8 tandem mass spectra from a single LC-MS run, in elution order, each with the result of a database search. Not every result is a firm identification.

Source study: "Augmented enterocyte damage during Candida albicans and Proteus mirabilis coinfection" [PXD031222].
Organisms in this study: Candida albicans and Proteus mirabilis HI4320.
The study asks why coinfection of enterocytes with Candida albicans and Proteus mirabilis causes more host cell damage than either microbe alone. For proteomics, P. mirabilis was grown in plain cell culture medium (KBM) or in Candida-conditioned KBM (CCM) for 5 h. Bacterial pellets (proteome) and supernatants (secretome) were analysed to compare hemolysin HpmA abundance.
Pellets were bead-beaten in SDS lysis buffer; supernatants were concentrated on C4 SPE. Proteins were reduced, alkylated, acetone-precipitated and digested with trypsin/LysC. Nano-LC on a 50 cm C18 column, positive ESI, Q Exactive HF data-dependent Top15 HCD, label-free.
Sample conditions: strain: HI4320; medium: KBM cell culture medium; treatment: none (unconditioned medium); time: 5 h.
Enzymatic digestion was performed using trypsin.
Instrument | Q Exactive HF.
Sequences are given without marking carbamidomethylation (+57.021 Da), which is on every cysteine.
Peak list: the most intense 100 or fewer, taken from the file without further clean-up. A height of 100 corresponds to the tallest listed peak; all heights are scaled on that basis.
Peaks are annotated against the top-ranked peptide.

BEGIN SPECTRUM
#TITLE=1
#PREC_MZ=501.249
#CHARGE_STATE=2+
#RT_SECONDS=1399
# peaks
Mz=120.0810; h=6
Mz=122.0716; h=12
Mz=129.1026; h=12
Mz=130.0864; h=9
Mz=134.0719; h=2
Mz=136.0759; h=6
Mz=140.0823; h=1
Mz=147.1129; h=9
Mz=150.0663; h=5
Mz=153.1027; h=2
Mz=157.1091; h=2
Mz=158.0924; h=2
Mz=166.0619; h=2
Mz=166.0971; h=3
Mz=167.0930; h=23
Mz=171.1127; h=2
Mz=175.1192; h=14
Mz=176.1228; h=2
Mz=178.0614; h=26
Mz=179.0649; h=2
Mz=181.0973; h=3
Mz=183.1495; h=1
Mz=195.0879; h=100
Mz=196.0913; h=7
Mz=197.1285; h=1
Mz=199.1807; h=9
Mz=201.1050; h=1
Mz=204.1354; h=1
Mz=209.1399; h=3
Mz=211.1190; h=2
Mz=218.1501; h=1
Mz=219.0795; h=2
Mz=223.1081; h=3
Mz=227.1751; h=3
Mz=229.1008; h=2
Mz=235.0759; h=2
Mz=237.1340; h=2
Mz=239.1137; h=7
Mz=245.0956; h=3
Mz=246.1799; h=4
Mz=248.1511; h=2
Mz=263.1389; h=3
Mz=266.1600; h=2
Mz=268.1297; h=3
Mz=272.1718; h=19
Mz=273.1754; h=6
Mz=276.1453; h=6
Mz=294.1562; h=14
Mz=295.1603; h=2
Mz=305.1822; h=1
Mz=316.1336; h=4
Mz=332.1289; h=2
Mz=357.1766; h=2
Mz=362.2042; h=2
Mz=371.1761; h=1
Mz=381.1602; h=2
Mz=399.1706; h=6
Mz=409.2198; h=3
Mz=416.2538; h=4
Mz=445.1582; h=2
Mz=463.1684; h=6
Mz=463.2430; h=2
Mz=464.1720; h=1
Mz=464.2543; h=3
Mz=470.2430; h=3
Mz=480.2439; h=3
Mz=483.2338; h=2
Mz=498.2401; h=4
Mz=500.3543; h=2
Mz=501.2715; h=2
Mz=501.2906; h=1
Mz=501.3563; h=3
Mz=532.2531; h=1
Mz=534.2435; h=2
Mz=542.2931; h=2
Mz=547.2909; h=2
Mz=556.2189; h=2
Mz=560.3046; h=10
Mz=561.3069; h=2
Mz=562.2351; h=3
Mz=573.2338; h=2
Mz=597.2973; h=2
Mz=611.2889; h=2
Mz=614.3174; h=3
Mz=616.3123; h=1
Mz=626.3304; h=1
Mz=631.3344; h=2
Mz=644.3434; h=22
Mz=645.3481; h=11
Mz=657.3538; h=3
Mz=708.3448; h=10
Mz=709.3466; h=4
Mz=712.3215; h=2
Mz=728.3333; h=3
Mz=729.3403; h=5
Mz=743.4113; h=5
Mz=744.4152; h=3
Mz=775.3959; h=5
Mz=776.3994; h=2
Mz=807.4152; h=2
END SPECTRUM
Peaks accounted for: 147.1129 y1, 246.1799 y2, 480.2439 y4, 611.2889 y5, 708.3448 y6, 807.4152 y7, 195.0879 b2, 294.1562 b3, 129.1026 y1-H2O, 130.0864 y1-NH3, 416.2538 y4-CH4SO, 547.2909 y5-CH4SO, 644.3434 y6-CH4SO, 743.4113 y7-CH4SO, 276.1453 b3-H2O, 167.0930 a2, 266.1600 a3, 316.1336 int. PMS, 463.1684 int. PMSM[Oxidation], 562.2351 int. PMSM[Oxidation]V, 196.0913 b2 13C, 295.1603 b3 13C, 464.1720 int. PMSM[Oxidation] 13C, 645.3481 y6-CH4SO 13C, 709.3466 y6 13C, 744.4152 y7-CH4SO 13C
ID: GHVPMSM[Oxidation]VK, probability 0.80 / GHVPM[Oxidation]SMVK, probability 0.15
Protein: Trigger factor (tig, B4EU52); Measured neutral mass: 1000.483 Da

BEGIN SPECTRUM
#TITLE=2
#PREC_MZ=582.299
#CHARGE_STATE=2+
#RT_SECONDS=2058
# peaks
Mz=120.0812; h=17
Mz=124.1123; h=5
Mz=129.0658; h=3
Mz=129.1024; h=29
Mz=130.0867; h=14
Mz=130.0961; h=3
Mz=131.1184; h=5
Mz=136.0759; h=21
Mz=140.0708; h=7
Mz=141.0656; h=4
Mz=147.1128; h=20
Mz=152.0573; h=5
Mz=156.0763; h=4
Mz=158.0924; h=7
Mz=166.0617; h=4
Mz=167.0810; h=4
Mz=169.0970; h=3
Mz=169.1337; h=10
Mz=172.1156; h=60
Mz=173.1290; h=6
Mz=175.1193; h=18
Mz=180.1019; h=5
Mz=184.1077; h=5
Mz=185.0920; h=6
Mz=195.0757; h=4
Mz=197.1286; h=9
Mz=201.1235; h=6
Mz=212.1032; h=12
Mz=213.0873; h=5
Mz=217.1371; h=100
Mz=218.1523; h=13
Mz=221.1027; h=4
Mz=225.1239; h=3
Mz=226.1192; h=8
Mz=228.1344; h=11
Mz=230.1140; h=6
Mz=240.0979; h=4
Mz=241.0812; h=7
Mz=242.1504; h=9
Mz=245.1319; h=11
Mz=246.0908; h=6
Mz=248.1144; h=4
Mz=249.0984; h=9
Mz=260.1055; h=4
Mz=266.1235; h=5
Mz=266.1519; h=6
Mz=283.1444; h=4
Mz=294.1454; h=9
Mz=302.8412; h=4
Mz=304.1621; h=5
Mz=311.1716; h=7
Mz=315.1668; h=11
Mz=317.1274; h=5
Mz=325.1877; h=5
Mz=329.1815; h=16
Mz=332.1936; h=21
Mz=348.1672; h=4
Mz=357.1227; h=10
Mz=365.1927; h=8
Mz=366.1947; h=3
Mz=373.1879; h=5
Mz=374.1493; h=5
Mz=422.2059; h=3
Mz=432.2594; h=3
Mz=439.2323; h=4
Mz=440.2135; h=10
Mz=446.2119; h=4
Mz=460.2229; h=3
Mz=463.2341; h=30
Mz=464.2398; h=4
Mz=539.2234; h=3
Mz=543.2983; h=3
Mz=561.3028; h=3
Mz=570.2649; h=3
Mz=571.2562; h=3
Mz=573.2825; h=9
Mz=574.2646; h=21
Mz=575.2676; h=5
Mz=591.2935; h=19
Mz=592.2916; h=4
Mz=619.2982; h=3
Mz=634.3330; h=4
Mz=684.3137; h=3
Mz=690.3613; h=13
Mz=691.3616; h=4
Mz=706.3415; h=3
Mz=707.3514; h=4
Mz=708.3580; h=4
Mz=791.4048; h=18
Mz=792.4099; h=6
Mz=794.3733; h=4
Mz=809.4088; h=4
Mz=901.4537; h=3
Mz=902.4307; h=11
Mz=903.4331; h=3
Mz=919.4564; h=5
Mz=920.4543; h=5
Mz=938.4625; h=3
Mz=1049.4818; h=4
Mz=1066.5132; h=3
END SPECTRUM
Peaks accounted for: 147.1128 y1, 218.1523 y2, 332.1936 y3, 463.2341 y4, 591.2935 y5, 690.3613 y6, 791.4048 y7, 245.1319 b2, 373.1879 b3, 129.1024 y1-H2O, 130.0867 y1-NH3, 201.1235 y2-NH3, 315.1668 y3-NH3, 446.2119 y4-NH3, 574.2646 y5-NH3, 901.4537 y8-H2O, 217.1371 a2, 311.1716 int. QTV-H2O, 317.1274 int. MNA, 329.1815 int. QTV, 374.1493 int. QMN, 460.2229 int. TVQM, 464.2398 y4 13C, 575.2676 y5-NH3 13C, 592.2916 y5 13C, 691.3616 y6 13C, 792.4099 y7 13C
ID: MLQTVQMNAK, probability 0.99
Modified residues: none; Bond coverage: 8 of 9; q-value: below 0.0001; Protein: Chaperone SurA (surA, B4F2I0); Measured neutral mass: 1162.583 Da; Order not shown by the fragments: M1-L2

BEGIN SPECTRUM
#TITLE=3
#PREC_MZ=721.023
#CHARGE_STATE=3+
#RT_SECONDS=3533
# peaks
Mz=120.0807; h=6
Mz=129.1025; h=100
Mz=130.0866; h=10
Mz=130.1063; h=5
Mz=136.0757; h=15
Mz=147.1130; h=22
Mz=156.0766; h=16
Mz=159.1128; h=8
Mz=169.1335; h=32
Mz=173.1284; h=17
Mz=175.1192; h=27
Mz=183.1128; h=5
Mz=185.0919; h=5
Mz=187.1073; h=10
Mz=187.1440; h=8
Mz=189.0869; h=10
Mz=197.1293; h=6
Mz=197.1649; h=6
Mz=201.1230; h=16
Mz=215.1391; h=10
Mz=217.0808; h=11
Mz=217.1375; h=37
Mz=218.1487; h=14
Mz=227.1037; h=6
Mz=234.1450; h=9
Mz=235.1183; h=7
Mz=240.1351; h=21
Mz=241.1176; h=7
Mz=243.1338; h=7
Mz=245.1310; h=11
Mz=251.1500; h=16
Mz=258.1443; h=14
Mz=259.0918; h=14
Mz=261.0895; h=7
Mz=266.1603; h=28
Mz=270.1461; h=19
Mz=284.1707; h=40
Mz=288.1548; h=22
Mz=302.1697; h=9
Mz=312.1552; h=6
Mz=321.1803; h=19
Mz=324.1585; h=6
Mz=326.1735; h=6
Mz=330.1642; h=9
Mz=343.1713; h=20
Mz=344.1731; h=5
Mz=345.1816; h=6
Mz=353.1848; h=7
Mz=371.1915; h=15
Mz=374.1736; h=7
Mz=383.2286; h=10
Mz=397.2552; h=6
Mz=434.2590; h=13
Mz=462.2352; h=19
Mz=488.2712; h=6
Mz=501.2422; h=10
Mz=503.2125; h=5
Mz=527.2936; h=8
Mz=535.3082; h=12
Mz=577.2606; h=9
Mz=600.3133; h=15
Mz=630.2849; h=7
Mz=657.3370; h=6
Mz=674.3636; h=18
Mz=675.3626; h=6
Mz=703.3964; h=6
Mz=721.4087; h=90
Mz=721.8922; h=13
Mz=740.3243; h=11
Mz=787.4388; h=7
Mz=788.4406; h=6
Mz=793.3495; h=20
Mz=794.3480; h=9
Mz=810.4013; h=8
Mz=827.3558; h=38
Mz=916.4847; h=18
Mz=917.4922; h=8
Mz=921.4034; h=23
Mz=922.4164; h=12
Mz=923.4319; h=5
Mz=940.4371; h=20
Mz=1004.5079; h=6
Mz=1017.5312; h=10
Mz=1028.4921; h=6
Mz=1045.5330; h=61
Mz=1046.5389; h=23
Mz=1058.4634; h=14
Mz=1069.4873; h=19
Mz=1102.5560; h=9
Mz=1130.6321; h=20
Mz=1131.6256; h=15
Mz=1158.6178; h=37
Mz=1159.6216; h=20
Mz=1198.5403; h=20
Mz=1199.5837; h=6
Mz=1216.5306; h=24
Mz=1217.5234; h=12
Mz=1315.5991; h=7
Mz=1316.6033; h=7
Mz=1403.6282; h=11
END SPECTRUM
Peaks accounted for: 175.1192 y1, 501.2422 y3, 630.2849 y4, 793.3495 y5, 921.4034 y6, 1058.4634 y7, 1216.5306 y9, 1315.5991 y10, 258.1443 b2, 240.1351 b2-H2O, 241.1176 b2-NH3, 136.0757 immonium Y, 794.3480 y5 13C, 1217.5234 y9 13C, 1316.6033 y10 13C
ID: KESLSTLSVGTHQYEYYR, probability 0.99
Modified residues: none; Bond coverage: 9 of 17; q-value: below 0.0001; Protein: Aconitate hydratase (acnA, B4EW11); Measured neutral mass: 2160.047 Da; Order not shown by the fragments: K1-E2, S3-S8, G10-T11
Apparently also in the isolation window: RADAIFIEELHK, charge 2, m/z 721.39; its peaks: 147.1130 y1, 284.1707 y2, 343.1713 b3, 397.2552 y3, 527.2936 b5, 787.4388 b7, 916.4847 b8, 1045.5330 b9

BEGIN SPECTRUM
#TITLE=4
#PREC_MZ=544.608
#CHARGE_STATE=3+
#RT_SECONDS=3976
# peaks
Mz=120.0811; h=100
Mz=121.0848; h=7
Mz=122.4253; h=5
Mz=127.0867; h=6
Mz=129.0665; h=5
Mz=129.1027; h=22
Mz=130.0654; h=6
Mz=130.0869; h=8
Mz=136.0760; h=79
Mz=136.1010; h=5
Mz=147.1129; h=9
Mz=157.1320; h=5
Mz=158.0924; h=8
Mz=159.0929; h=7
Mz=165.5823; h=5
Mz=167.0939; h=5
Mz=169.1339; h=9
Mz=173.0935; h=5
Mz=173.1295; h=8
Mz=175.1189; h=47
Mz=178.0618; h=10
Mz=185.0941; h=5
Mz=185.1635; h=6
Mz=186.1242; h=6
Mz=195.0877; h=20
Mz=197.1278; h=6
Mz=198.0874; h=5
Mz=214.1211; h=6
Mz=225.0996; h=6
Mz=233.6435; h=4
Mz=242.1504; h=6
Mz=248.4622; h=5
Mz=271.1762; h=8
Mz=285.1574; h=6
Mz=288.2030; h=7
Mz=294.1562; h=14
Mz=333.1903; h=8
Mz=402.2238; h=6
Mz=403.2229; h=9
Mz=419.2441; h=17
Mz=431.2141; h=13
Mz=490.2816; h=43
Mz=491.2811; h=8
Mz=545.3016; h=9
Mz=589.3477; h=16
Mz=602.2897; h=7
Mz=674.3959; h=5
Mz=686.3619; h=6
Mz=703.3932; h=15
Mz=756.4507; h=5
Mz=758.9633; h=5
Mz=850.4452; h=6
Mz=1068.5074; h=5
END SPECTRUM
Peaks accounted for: 175.1189 y1, 288.2030 y2, 419.2441 y3, 490.2816 y4, 589.3477 y5, 703.3932 y6, 195.0877 b2, 294.1562 b3, 431.2141 b4, 158.0924 y1-NH3, 271.1762 y2-NH3, 686.3619 y6-NH3, 167.0939 a2, 403.2229 a4, 225.0996 int. HS, 285.1574 int. NVA, 120.0811 immonium F, 136.0760 immonium Y, 121.0848 immonium F 13C, 491.2811 y4 13C
ID: GHVHSTYFNVAMLR, probability 0.99
Modified residues: none; Bond coverage: 9 of 13; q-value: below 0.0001; Protein: Dimethyl sulfoxide reductase chain A (dmsA, B4EZ02); Measured neutral mass: 1630.802 Da; Order not shown by the fragments: G1-H2, S5-F8

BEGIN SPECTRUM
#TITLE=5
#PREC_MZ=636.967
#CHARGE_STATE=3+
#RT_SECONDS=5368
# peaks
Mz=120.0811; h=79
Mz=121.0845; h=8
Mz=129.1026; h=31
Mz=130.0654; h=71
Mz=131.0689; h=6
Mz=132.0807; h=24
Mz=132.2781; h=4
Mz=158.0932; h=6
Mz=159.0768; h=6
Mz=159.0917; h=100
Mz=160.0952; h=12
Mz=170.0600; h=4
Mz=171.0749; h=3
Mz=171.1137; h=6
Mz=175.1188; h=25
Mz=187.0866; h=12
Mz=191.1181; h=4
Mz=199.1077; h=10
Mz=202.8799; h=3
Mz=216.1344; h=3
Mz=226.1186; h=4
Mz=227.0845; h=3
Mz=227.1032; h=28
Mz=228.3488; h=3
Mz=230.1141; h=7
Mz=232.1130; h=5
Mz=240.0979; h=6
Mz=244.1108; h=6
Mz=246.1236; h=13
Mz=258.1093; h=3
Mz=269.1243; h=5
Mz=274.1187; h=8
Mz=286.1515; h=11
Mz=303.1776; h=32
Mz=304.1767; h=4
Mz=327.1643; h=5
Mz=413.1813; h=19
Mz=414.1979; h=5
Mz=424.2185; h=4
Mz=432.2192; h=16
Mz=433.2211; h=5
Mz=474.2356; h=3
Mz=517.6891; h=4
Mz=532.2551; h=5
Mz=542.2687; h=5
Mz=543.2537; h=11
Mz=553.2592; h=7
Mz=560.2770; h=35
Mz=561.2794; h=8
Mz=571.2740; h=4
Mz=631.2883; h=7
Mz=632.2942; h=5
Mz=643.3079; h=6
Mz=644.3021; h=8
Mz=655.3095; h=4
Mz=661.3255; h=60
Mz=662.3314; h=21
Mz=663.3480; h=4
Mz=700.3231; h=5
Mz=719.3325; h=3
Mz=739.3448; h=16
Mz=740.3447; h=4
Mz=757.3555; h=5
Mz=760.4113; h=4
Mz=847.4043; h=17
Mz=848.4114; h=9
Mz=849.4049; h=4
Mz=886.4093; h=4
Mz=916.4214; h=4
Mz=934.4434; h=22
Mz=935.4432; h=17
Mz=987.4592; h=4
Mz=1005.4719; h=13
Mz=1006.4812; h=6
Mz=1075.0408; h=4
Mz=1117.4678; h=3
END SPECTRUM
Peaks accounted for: 175.1188 y1, 303.1776 y2, 432.2192 y3, 560.2770 y4, 661.3255 y5, 847.4043 y6, 934.4434 y7, 1005.4719 y8, 571.2740 b5, 757.3555 b6, 739.3448 b12++, 158.0932 y1-NH3, 286.1515 y2-NH3, 542.2687 y4-H2O, 543.2537 y4-NH3, 643.3079 y5-H2O, 644.3021 y5-NH3, 916.4214 y7-H2O, 987.4592 y8-H2O, 327.1643 b3-H2O, 424.2185 b4-H2O, 553.2592 b5-H2O, 886.4093 b7-H2O, 631.2883 prec-NH3+++, 159.0768 int. AS, 199.1077 int. PE-CO, 216.1344 int. SK, 227.1032 int. PE, 230.1141 int. TQ, 240.0979 int. QE-H2O, 246.1236 int. SW-CO, 258.1093 int. QE, 274.1187 int. SW, 413.1813 int. PEW, 120.0811 immonium F, 159.0917 immonium W, 121.0845 immonium F 13C, 160.0952 immonium W 13C, 433.2211 y3 13C, 561.2794 y4 13C, 662.3314 y5 13C, 848.4114 y6 13C, 935.4432 y7 13C, 1006.4812 y8 13C
ID: ESKPEWFASWTQEQR, probability 0.99
Modified residues: none; Bond coverage: 10 of 14; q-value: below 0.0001; Protein: Periplasmic oligopeptide-binding protein OppA (oppA, B4EXB0); Measured neutral mass: 1907.879 Da; Order not shown by the fragments: E1-E5

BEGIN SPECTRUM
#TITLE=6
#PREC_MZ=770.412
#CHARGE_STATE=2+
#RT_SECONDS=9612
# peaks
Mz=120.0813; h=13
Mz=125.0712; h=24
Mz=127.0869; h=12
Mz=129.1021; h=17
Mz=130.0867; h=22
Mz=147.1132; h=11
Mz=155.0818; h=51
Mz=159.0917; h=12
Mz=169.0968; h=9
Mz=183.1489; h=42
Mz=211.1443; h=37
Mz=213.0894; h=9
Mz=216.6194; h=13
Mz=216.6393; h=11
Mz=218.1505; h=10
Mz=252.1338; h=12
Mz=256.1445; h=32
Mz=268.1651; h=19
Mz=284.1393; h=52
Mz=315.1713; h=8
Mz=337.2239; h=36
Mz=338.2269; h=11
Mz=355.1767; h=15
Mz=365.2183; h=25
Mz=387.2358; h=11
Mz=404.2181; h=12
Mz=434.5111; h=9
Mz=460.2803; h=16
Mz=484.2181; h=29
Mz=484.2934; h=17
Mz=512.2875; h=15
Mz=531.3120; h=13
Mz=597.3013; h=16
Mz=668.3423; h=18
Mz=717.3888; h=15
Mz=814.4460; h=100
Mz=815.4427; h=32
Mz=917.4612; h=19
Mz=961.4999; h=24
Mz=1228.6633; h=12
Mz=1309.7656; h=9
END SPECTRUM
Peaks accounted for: 147.1132 y1, 218.1505 y2, 460.2803 y4, 531.3120 y5, 717.3888 y6, 814.4460 y7, 961.4999 y8, 1228.6633 y11, 129.1021 y1-H2O, 130.0867 y1-NH3, 252.1338 int. PGP, 268.1651 int. GPL, 355.1767 int. PWA, 365.2183 int. PGPL, 484.2181 int. PWAE, 512.2875 int. PGPLF, 597.3013 int. PWAEL, 668.3423 int. PWAELA, 120.0813 immonium F, 159.0917 immonium W, 815.4427 y7 13C
ID: VDPGPLFPWAELAK, probability 0.99
Modified residues: none; Bond coverage: 8 of 13; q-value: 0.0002; Protein: N-acetylmuramoyl-L-alanine amidase (PMI1600, B4EYB4); Measured neutral mass: 1538.809 Da; Order not shown by the fragments: V1-P3, G4-L6, E11-L12

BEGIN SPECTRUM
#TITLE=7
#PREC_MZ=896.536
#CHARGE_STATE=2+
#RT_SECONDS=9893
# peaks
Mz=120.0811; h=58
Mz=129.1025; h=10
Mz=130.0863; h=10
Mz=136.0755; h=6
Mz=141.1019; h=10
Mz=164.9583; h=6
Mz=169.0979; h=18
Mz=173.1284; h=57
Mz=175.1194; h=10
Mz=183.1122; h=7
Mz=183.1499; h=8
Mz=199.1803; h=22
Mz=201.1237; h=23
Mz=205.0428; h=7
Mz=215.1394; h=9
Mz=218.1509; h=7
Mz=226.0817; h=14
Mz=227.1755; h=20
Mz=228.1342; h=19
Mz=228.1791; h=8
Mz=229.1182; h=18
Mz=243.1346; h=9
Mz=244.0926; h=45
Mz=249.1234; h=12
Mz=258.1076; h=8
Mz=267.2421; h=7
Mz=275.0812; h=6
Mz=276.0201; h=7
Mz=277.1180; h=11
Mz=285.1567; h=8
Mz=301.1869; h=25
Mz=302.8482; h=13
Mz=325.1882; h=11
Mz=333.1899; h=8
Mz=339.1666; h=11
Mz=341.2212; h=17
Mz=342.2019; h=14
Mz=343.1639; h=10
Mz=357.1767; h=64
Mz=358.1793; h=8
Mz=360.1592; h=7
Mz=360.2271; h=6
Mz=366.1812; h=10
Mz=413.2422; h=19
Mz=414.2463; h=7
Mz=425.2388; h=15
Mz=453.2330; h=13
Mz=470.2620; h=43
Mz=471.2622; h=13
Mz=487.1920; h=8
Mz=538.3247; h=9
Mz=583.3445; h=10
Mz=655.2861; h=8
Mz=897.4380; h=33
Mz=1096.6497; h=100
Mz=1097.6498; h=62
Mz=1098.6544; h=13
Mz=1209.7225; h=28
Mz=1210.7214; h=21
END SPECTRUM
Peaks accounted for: 175.1194 y1, 333.1899 y3, 1096.6497 y11, 1209.7225 y12, 227.1755 b2, 341.2212 b3, 470.2620 b4, 583.3445 b5, 414.2463 y4-H2O, 453.2330 b4-NH3, 199.1803 a2, 228.1342 int. AGV, 325.1882 int. PAGV, 339.1666 int. LNE-H2O, 357.1767 int. LNE, 228.1791 b2 13C, 358.1793 int. LNE 13C, 471.2622 b4 13C, 1097.6498 y11 13C, 1098.6544 y11 13C2, 1210.7214 y12 13C
ID: ILNEILPAGVINIVTGR, probability 0.90
Modified residues: none; Bond coverage: 7 of 16; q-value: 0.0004; Protein: Aldehyde dehydrogenase (aldB, B4F1C3); Measured neutral mass: 1791.057 Da; Order not shown by the fragments: P7-V14, T15-G16

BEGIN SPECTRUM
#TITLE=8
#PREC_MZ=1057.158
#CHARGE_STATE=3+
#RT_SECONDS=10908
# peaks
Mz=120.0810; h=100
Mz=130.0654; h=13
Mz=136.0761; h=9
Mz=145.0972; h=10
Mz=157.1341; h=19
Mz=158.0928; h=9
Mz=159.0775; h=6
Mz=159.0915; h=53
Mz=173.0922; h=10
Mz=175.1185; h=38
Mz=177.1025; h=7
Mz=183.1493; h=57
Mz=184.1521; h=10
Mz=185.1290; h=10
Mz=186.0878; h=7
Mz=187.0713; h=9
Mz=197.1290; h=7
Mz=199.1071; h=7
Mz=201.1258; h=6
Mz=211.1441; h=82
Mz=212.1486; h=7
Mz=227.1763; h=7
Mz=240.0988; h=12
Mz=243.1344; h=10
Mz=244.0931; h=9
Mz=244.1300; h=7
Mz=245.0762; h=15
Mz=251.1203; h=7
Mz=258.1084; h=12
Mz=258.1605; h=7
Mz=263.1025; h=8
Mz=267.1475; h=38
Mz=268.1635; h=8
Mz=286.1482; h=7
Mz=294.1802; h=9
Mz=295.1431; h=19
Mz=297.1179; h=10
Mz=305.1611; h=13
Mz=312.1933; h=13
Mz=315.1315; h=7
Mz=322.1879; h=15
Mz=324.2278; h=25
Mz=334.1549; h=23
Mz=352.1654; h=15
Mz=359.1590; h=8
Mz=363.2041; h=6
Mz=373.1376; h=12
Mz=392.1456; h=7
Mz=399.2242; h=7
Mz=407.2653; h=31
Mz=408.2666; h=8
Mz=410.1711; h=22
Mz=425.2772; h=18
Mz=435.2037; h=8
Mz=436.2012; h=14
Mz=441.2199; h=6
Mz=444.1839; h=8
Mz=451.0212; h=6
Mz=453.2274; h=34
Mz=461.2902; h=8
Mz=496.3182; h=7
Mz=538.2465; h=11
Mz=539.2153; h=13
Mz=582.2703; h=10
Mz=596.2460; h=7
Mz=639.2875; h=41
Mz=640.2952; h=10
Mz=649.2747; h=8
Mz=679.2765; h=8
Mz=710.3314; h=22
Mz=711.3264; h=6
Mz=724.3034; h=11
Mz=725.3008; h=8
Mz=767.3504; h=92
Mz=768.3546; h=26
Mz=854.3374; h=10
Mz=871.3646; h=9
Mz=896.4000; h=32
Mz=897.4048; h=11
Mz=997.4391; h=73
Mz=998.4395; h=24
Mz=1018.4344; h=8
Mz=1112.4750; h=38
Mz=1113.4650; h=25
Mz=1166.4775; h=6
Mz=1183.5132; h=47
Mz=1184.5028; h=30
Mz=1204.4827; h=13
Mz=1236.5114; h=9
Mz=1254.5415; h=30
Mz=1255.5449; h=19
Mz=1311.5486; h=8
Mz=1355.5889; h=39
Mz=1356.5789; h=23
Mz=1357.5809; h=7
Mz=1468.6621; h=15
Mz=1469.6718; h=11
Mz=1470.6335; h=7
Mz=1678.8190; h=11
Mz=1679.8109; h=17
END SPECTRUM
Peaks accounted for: 175.1185 y1, 322.1879 y2, 453.2274 y3, 582.2703 y4, 639.2875 y5, 710.3314 y6, 767.3504 y7, 896.4000 y8, 997.4391 y9, 1112.4750 y10, 1183.5132 y11, 1254.5415 y12, 1355.5889 y13, 1468.6621 y14, 1678.8190 y16, 295.1431 b2, 410.1711 b3, 539.2153 b4, 724.3034 b6, 871.3646 b7, 1018.4344 b8, 158.0928 y1-NH3, 305.1611 y2-NH3, 436.2012 y3-NH3, 1166.4775 y11-NH3, 1236.5114 y12-H2O, 649.2747 b5-H2O, 854.3374 b7-NH3, 267.1475 a2, 145.0972 int. TA-CO, 159.0775 int. AD-CO, 173.0922 int. TA, 183.1493 int. PL-CO, 186.0878 int. QG, 187.0713 int. AD, 199.1071 int. TP, 211.1441 int. PL, 227.1763 int. LI, 240.0988 int. EQ-H2O, 244.1300 int. TAA, 245.0762 int. DE, 258.1084 int. EQ, 263.1025 int. FD, 294.1802 int. TPL-H2O, 297.1179 int. EQG-H2O, 312.1933 int. TPL, 315.1315 int. EQG, 324.2278 int. PLI, 334.1549 int. FW, 352.1654 int. GFF, 359.1590 int. TAAD, 373.1376 int. DEQ, 392.1456 int. FDE, 399.2242 int. STPL, 425.2772 int. TPLI, 538.2465 int. GFFW, 120.0810 immonium F, 159.0915 immonium W, 184.1521 int. PL-CO 13C, 212.1486 int. PL 13C, 640.2952 y5 13C, 725.3008 b6 13C, 768.3546 y7 13C, 897.4048 y8 13C, 998.4395 y9 13C, 1255.5449 y12 13C, 1469.6718 y14 13C, 1679.8109 y16 13C
ID: FFDEQGFFWVSTPLITAADTEGAGEMFR, probability 0.99
Modified residues: none; Bond coverage: 21 of 27; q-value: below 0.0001; Protein: Asparagine--tRNA ligase (asnS, B4EVB9); Measured neutral mass: 3168.452 Da; Order not shown by the fragments: Q5-G6, W9-T12, P13-L14